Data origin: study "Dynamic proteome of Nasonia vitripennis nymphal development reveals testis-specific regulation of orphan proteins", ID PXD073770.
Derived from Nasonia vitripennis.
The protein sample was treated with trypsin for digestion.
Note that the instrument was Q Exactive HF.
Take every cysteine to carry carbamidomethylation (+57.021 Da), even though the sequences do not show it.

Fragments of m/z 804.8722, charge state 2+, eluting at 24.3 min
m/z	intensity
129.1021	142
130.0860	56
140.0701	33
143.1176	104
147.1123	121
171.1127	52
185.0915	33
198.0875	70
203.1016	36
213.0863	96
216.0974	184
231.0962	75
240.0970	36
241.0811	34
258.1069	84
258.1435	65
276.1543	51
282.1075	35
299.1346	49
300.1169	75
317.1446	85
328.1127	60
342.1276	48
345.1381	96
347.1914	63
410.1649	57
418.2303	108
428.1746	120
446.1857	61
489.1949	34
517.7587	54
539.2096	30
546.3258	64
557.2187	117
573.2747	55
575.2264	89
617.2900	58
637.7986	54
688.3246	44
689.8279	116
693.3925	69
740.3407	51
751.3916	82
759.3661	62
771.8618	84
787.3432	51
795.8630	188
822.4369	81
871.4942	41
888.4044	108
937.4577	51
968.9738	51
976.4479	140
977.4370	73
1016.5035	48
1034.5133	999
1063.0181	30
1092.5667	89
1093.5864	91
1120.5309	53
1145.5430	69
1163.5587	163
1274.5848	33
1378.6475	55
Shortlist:
  ETSQEPDEFKAAEK (0.99)
Formula: C68H105N17O28; Precursor error: -1.0 ppm; Explained intensity: 75%; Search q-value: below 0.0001; Order not shown by the fragments: S3-Q4
Explained peaks:
129.1021	142	y1-H2O
130.0860	56	y1-NH3
140.0701	33	?
143.1176	104	?
147.1123	121	y1
171.1127	52	?
185.0915	33	?
198.0875	70	int SQ-H2O
203.1016	36	a2
213.0863	96	b2-H2O
216.0974	184	int SQ
231.0962	75	b2
240.0970	36	int QE-H2O
241.0811	34	?
258.1069	84	int QE
258.1435	65	y2-H2O
276.1543	51	y2
282.1075	35	?
299.1346	49	int TSQ-H2O
300.1169	75	b3-H2O
317.1446	85	int TSQ
328.1127	60	?
342.1276	48	int EPD
345.1381	96	int SQE
347.1914	63	y3
410.1649	57	?
418.2303	108	y4
428.1746	120	b4-H2O
446.1857	61	b4
489.1949	34	int PDEF
517.7587	54	y9²⁺
539.2096	30	?
546.3258	64	y5
557.2187	117	b5-H2O
573.2747	55	y10-H2O²⁺
575.2264	89	b5
617.2900	58	int PDEFK
637.7986	54	y11-NH3²⁺
688.3246	44	int PDEFKA
689.8279	116	y12²⁺
693.3925	69	y6
740.3407	51	y13²⁺
751.3916	82	?
759.3661	62	?
771.8618	84	?
787.3432	51	?
795.8630	188	precursor-H2O²⁺
822.4369	81	y7
871.4942	41	?
888.4044	108	?
937.4577	51	y8
968.9738	51	?
976.4479	140	?
977.4370	73	?
1016.5035	48	y9-H2O
1034.5133	999	y9
1063.0181	30	?
1092.5667	89	?
1093.5864	91	?
1120.5309	53	?
1145.5430	69	y10-H2O
1163.5587	163	y10
1274.5848	33	y11-NH3
1378.6475	55	y12